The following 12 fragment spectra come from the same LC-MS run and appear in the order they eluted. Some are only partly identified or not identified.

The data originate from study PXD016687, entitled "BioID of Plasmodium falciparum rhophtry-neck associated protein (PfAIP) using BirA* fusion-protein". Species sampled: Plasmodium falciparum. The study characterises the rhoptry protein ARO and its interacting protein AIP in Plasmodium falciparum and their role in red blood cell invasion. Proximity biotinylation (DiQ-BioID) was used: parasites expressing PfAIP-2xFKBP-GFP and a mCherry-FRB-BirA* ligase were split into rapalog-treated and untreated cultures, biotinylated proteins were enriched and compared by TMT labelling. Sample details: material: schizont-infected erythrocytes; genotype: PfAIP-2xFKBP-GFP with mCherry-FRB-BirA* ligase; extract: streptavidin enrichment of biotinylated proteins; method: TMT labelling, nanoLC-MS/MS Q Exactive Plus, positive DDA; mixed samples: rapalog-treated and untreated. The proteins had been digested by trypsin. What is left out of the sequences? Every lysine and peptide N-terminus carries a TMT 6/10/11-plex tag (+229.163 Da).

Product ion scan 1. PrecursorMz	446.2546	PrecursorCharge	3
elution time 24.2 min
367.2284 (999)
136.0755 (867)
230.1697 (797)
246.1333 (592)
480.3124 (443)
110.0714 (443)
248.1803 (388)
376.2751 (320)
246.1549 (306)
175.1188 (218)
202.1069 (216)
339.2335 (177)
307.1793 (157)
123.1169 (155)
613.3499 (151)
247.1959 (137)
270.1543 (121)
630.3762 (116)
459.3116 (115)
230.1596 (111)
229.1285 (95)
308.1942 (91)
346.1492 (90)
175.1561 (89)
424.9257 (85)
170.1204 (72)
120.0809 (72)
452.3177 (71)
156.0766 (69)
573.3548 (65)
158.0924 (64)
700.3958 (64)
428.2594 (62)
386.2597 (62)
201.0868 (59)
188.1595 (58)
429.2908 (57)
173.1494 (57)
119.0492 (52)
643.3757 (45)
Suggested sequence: HIYGNM[+15.9949]K 98%
Error: +3.3 ppm
Matched intensity: 55%
Precursor neutral mass: 1335.742 Da
Identified fragments: immonium H at 110.0714, immonium Y at 136.0755, intact tag at 230.1697, a1+ at 339.2335, b1+ at 367.2284, y1+ at 376.2751, a2+ at 452.3177, y2-CH4SO+ at 459.3116, b2+ at 480.3124, y3-CH4SO+ at 573.3548, y4-CH4SO+ at 630.3762, b3+ at 643.3757, b4+ at 700.3958

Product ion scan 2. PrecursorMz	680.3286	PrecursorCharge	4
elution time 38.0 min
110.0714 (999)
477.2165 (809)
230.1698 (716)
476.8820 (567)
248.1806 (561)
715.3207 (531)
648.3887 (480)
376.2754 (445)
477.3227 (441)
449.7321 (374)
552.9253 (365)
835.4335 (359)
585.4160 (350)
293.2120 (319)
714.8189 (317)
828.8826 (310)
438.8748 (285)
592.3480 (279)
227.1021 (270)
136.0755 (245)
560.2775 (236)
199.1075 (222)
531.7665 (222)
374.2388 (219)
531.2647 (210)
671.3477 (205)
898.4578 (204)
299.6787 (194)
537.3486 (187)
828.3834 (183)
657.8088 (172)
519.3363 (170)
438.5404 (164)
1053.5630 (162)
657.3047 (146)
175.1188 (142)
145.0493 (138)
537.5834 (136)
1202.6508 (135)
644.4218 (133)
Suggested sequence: RPDNADYHDDLNPENEDTK as its M+2 isotope 65%; else RPDNADYHDDLNPEN[+0.9840]EDTK as its M+1 isotope 30%; else RPDNADYHDDLN[+0.9840]PENEDTK as its M+1 isotope 5%
Precursor neutral mass: 2717.285 Da (M+2 peak)
Identified fragments for the leading candidate: immonium H at 110.0714, immonium Y at 136.0755, internal PE-CO at 199.1075, internal PE at 227.1021, intact tag at 230.1698, b3++ at 299.6787, y1+ at 376.2754, b9+++ at 438.5404, b9+++ isotope at 438.8748, b6++ at 449.7321, b10+++ at 476.8820, b10+++ isotope at 477.2165, y2+ at 477.3227, b7++ at 531.2647, b7++ isotope at 531.7665, y3+ at 592.3480, b9++ at 657.3047, b9++ isotope at 657.8088, b10++ at 714.8189, b10++ isotope at 715.3207, b12++ at 828.3834, b12++ isotope at 828.8826, y5+ at 835.4335, b6+ at 898.4578

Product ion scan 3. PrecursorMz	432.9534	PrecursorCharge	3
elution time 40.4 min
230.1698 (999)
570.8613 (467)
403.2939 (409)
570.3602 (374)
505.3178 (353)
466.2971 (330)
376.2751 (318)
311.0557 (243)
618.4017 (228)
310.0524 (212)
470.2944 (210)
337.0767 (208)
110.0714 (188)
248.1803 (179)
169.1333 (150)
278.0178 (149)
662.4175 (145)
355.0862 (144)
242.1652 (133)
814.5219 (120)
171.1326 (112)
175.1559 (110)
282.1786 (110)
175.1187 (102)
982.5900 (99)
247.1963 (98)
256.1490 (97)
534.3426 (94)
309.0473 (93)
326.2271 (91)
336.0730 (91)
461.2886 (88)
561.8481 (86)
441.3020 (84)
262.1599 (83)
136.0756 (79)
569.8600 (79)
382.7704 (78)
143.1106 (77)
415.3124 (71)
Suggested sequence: PRPVLEK 98%
Error: +4.1 ppm
Matched intensity: 38%
Precursor neutral mass: 1295.838 Da
Identified fragments: intact tag at 230.1698, b2++ at 242.1652, b3-NH3++ at 282.1786, y1+ at 376.2751, b6++ at 461.2886, b2-NH3+ at 466.2971, y2+ at 505.3178, y3+ at 618.4017, b4-NH3+ at 662.4175, y5+ at 814.5219

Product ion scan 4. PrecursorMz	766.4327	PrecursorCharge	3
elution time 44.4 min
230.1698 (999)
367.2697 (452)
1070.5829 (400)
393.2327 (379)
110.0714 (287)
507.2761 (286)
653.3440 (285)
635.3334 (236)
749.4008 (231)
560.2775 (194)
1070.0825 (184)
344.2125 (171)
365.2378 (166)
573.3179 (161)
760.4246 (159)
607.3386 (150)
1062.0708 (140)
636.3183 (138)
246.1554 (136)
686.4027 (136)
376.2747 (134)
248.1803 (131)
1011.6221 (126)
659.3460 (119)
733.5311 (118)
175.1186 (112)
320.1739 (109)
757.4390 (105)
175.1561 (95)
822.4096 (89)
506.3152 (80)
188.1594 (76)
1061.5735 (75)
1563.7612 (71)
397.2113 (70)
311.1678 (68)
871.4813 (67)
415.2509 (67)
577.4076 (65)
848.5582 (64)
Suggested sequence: NTQLANNSNVYDKK as its M+1 isotope 65%; else NTQLANN[+0.9840]SNVYDKK 15%; else NTQLANNSN[+0.9840]VYDKK 15%
Precursor neutral mass: 2296.276 Da (M+1 peak)
Identified fragments for the leading candidate: intact tag at 230.1698, b1+ at 344.2125, y2++ at 367.2697, y1+ at 376.2747, y4++ at 506.3152, b3+ at 573.3179, b4+ at 686.4027, y2+ at 733.5311, b5+ at 757.4390, precursor-NH3+++ at 760.4246, y3+ at 848.5582, b6+ at 871.4813, y4+ at 1011.6221, b12+ at 1563.7612

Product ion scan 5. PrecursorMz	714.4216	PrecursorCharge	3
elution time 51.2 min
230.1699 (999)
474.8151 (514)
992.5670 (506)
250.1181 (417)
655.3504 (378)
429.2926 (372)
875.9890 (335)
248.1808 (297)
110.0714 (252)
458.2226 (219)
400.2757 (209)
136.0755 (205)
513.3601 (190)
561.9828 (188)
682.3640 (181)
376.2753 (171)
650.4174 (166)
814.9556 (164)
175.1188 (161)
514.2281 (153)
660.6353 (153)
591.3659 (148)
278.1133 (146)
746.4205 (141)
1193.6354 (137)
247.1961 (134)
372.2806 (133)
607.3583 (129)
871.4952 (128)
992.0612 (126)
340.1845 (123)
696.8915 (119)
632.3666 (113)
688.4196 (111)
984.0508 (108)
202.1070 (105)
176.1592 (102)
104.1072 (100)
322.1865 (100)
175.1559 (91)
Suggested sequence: GILHVEAEDKGTGK 99%
Error: -1.4 ppm
Matched intensity: 42%
Precursor neutral mass: 2140.243 Da
Identified fragments: immonium H at 110.0714, intact tag at 230.1699, a2+ at 372.2806, y1+ at 376.2753, b2+ at 400.2757, y5++ at 474.8151, b3+ at 513.3601, y4+ at 591.3659, y8++ at 632.3666, b4+ at 650.4174, y9++ at 696.8915, y10++ at 746.4205, y11++ at 814.9556, y12++ at 871.4952, b9+ at 1193.6354

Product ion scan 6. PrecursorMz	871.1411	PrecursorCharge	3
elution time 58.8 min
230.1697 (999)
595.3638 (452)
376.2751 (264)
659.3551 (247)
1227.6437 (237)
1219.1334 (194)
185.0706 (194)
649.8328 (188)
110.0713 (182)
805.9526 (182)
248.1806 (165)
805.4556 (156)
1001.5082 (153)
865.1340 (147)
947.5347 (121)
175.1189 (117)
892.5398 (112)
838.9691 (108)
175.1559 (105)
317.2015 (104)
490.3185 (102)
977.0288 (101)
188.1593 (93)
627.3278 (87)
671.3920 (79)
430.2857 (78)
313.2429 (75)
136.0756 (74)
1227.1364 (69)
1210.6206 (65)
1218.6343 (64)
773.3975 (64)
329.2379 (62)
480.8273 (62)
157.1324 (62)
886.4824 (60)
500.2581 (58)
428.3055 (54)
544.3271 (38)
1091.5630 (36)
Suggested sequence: SLNDNIDYNKNNSGLNK as its M+1 isotope 40%; else SLNDNIDYN[+0.9840]KNNSGLNK 20%; else SLNDNIDYNKNN[+0.9840]SGLNK 15%; else SLNDNIDYNKN[+0.9840]NSGLNK 10%
Precursor neutral mass: 2610.401 Da (M+1 peak)
Identified fragments for the leading candidate: immonium Y at 136.0756, intact tag at 230.1697, b1+ at 317.2015, y1+ at 376.2751, b2+ at 430.2857, y2+ at 490.3185, b3+ at 544.3271, b4+ at 659.3551, b5+ at 773.3975, y10++ at 805.4556, y10++ isotope at 805.9526, precursor-NH3+++ at 865.1340, b6+ at 886.4824, b7+ at 1001.5082

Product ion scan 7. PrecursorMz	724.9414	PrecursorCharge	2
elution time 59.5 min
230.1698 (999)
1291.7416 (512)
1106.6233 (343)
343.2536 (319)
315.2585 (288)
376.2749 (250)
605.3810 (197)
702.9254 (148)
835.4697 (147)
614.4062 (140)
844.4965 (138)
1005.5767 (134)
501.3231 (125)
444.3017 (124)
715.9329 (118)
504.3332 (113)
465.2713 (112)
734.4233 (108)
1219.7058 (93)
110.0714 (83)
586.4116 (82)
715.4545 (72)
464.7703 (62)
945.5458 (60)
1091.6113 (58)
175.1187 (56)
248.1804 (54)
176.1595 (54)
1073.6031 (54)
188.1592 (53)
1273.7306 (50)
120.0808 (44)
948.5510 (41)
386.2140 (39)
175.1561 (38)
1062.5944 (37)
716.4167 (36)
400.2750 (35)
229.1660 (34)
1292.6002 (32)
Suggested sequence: ITGLTETQK 99%
Error: +2.1 ppm
Matched intensity: 71%
Precursor neutral mass: 1447.868 Da
Identified fragments: intact tag at 230.1698, a1+ at 315.2585, b1+ at 343.2536, y1+ at 376.2749, b2+ at 444.3017, b3+ at 501.3231, y2+ at 504.3332, a4+ at 586.4116, y3+ at 605.3810, b4+ at 614.4062, b5+ at 715.4545, precursor-H2O++ at 715.9329, y4-H2O+ at 716.4167, y4+ at 734.4233, y5+ at 835.4697, b6+ at 844.4965, b7+ at 945.5458, y6+ at 948.5510, y7+ at 1005.5767, b8+ at 1073.6031, y8+ at 1106.6233

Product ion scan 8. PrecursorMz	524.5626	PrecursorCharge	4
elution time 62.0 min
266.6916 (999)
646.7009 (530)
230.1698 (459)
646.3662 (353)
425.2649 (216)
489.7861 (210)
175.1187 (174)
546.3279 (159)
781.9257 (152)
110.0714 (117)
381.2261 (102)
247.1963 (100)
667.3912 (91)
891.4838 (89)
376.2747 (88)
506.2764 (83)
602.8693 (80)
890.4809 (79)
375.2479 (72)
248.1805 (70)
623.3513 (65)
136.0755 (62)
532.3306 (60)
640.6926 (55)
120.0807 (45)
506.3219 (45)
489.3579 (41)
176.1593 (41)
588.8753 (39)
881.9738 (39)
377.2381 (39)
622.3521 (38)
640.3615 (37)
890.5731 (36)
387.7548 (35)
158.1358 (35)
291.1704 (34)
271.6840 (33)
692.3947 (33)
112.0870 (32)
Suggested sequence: FKDEILENDKR as its M+1 isotope 99%
Matched intensity: 59%
Precursor neutral mass: 2094.221 Da (M+1 peak)
Identified fragments: immonium R-NH3 at 112.0870, immonium F at 120.0807, y1+ at 175.1187, intact tag at 230.1698, y2++ at 266.6916, b1+ at 377.2381, y4++ at 381.2261, b3++ at 425.2649, b4++ at 489.7861, b5++ at 546.3279, b6++ at 602.8693, y8++ at 623.3513, b7++ at 667.3912, b9++ at 781.9257, y5+ at 890.4809, y5+ isotope at 891.4838

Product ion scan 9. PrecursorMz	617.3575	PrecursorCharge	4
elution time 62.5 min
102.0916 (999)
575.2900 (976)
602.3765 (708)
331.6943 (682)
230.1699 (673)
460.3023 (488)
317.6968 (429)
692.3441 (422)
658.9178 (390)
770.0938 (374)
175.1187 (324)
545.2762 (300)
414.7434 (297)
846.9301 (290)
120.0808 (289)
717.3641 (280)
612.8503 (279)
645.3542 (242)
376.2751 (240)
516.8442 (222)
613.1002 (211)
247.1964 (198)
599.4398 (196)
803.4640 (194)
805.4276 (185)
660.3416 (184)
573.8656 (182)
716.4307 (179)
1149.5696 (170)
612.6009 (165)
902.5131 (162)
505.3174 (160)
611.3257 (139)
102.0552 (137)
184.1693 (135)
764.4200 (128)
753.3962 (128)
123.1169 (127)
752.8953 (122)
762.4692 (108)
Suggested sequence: RFEPTSSDLGNIGKEK as its M+1 isotope 99%
Matched intensity: 60%
Precursor neutral mass: 2465.401 Da (M+1 peak)
Identified fragments: immonium E at 102.0552, immonium F at 120.0808, intact tag at 230.1699, b3++ at 331.6943, y1+ at 376.2751, y4++ at 460.3023, y2+ at 505.3174, y5++ at 516.8442, y6++ at 573.8656, b8++ at 575.2900, y7++ at 602.3765, precursor-H2O++++ at 612.6009, precursor-NH3++++ at 612.8503, precursor-NH3++++ isotope at 613.1002, b3-NH3+ at 645.3542, y8++ at 658.9178, b10++ at 660.3416, y9++ at 716.4307, b11++ at 717.3641, y11++ at 803.4640, y13++ at 902.5131, b8+ at 1149.5696

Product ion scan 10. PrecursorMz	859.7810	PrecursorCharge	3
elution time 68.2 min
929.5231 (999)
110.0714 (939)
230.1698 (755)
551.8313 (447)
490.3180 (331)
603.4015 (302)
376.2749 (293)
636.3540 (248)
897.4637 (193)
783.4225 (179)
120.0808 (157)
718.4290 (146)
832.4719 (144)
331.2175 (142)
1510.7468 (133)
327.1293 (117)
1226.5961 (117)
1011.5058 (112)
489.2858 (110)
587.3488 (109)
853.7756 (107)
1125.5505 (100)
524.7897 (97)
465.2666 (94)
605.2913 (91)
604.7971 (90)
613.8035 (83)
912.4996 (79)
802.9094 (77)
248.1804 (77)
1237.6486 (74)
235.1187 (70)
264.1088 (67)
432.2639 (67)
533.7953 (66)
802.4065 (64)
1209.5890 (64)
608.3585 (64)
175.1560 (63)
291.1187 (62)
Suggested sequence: TTGFFNNNTIGNHPNDINK as its M+1 isotope 99%
Matched intensity: 83%
Precursor neutral mass: 2576.321 Da (M+1 peak)
Identified fragments: immonium H at 110.0714, immonium F at 120.0808, intact tag at 230.1698, internal HP at 235.1187, internal PND at 327.1293, b1+ at 331.2175, y1+ at 376.2749, b2+ at 432.2639, y6++ at 465.2666, b3+ at 489.2858, y2+ at 490.3180, y7-H2O++ at 524.7897, y7++ at 533.7953, y3+ at 603.4015, a4+ at 608.3585, b4+ at 636.3540, y4+ at 718.4290, b5+ at 783.4225, y5+ at 832.4719, precursor-NH3+++ at 853.7756, b6+ at 897.4637, y6-NH3+ at 912.4996, y6+ at 929.5231, b7+ at 1011.5058, b8+ at 1125.5505, b9+ at 1226.5961, y9+ at 1237.6486, b12+ at 1510.7468

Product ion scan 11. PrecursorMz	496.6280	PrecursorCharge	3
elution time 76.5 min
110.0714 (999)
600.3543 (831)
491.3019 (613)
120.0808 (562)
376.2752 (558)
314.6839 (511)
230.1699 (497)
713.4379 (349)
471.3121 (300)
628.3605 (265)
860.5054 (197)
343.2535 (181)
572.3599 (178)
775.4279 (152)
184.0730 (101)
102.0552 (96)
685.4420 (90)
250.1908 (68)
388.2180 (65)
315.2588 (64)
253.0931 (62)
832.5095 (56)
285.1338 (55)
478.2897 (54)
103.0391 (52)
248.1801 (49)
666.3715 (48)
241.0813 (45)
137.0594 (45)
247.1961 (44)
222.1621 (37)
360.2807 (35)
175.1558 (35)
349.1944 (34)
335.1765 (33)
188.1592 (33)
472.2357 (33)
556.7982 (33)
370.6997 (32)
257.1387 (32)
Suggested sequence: IQEIFHDK 99%
Error: +4.8 ppm
Matched intensity: 90%
Precursor neutral mass: 1486.862 Da
Identified fragments: immonium E at 102.0552, immonium H at 110.0714, immonium F at 120.0808, intact tag at 230.1699, internal HD at 253.0931, internal FH-CO at 257.1387, internal FH at 285.1338, y3++ at 314.6839, a1+ at 315.2588, b1+ at 343.2535, y1+ at 376.2752, y4++ at 388.2180, b2+ at 471.3121, y2+ at 491.3019, b7++ at 556.7982, a3+ at 572.3599, b3+ at 600.3543, y3+ at 628.3605, a4+ at 685.4420, b4+ at 713.4379, y4+ at 775.4279, a5+ at 832.5095, b5+ at 860.5054

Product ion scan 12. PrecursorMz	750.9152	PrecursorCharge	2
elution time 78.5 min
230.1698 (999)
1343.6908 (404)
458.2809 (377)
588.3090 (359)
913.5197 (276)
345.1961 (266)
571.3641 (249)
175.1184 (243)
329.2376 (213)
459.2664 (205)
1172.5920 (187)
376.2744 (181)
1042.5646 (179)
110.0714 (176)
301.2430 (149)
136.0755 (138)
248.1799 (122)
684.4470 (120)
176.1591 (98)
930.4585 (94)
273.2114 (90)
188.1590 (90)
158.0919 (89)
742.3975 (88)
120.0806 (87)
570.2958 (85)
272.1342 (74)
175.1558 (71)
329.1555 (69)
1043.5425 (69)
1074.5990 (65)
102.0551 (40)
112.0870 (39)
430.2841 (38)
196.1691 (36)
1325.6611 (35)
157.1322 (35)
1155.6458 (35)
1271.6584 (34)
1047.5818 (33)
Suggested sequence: VEILNN[+0.9840]ELGNR 99%
Error: +0.8 ppm
Matched intensity: 69%
Precursor neutral mass: 1499.816 Da
Identified fragments: immonium E at 102.0551, immonium R-NH3 at 112.0870, y1-NH3+ at 158.0919, y1+ at 175.1184, intact tag at 230.1698, y2-NH3+ at 272.1342, a1+ at 301.2430, y3-NH3+ at 329.1555, b1+ at 329.2376, a2+ at 430.2841, b2+ at 458.2809, y4+ at 459.2664, y5-H2O+ at 570.2958, b3+ at 571.3641, y5+ at 588.3090, b4+ at 684.4470, precursor-NH3++ at 742.3975, b6+ at 913.5197, y8+ at 930.4585, b7+ at 1042.5646, y9+ at 1043.5425, b8+ at 1155.6458, y10+ at 1172.5920